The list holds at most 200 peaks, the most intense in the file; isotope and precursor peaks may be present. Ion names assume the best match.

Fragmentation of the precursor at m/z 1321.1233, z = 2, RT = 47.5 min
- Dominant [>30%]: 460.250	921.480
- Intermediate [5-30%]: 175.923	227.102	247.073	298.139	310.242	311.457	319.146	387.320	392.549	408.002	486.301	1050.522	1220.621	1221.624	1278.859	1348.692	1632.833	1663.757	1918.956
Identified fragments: y4 460.25 | y8 921.48 | y9 1050.52 | y11 1220.62 | y12 1348.69 | y15 1632.83 | y19 1918.96 | internal PE 227.10 | internal PEA 298.14 | y11 M+1 1221.62
Sequence: YFDPEAGAGTGNLQGIESFNIPSTR
Posterior probability: 90%
Precursor mass error: -5.1 ppm
Protein match: SusC-like TonB-dependent receptor (Fjoh_2043, A5FI95)
Position in protein: 994-1018
Species: Flavobacterium johnsoniae
Measured neutral mass: 2640.232 Da

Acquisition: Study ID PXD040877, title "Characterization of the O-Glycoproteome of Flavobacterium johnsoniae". Source species: Flavobacterium johnsoniae UW101. Sample details: strain: UW101; extract: SDS-PAGE gel bands, trypsin digest. Proteins were cut into peptides with trypsin. Data acquired on Orbitrap Fusion Lumos.